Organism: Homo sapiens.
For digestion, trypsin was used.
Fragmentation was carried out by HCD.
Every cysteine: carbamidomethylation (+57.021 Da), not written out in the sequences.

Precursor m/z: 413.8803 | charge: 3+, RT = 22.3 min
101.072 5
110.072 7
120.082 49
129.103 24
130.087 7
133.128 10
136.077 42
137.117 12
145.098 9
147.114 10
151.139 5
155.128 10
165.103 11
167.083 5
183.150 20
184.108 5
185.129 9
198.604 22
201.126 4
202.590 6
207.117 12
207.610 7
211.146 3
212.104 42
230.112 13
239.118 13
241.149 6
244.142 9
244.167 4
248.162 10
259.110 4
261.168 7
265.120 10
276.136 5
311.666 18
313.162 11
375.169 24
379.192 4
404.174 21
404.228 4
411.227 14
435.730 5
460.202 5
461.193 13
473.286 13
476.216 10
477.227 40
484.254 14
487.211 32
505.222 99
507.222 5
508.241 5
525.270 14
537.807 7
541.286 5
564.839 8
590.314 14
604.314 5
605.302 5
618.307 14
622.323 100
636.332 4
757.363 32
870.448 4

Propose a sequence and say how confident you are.
RSCTLPNYTK (confident)

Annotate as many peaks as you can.
622.32	y5
505.22	b4
212.10	internal PN
136.08	Y immonium
477.23	a4
487.21	b4-H2O
129.10	y1-H2O
375.17	internal CTL
404.17	b3
183.15	internal LP-CO
311.67	y5(2+)
525.27	y4
590.31	a5
411.23	y3
618.31	b5
147.11	y1
476.22	internal PNYT
248.16	y2
265.12	internal YT
244.14	b2
130.09	y1-NH3
202.59	b3(2+)
605.30	y5-NH3
184.11	internal PN-CO
604.31	y5-H2O
508.24	y4-NH3
211.15	internal LP

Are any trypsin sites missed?
Missed sites: 1, after R1.

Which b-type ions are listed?
b2, b3, b4 and b5.

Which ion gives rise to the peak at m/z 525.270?
The signal at m/z 525.270 is annotated y4: the last 4 residues (NYTK), charge 1+.